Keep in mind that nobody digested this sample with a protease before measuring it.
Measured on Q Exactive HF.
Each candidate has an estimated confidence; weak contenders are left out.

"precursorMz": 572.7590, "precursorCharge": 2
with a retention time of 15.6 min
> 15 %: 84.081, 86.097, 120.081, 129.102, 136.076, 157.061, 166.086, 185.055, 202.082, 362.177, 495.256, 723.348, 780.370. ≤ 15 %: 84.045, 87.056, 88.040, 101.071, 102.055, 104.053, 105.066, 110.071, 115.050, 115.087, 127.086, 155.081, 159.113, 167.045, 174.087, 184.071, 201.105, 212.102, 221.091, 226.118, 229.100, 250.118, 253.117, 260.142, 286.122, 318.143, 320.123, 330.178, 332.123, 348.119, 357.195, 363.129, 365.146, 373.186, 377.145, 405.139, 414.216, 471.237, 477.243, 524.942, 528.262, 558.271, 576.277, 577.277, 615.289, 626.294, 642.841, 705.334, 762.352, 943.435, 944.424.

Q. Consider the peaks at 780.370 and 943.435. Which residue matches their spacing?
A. Taking the difference yields 163.065, in agreement with tyrosine (Y), residue mass 163.063.

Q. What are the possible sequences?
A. SNYGPMKGGSF (0.99)

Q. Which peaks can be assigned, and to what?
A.
mz,ion
202.08,b2
136.08,imm(Y)
495.26,y5
120.08,imm(F)
166.09,y1
723.35,y7
780.37,y8
84.08,imm(K-17)
185.06,b2-17
362.18,y7(2+)
357.20,internal-PMK
174.09,a2
155.08,internal-GP
115.05,internal-GG
286.12,internal-GPM
626.29,y6
414.22,internal-GPMK
229.10,internal-PM
104.05,imm(M)
260.14,internal-MK
943.44,y9
127.09,internal-GP-28
201.11,internal-PM-28
365.15,b3
471.24,internal-PMKGG
558.27,internal-PMKGGS
348.12,b3-17
253.12,y2
318.14,internal-YGP
184.07,b2-18
405.14,b4-17
87.06,imm(N)
762.35,y8-18
705.33,y7-18
221.09,internal-YG
477.24,y5-18
330.18,internal-KGGS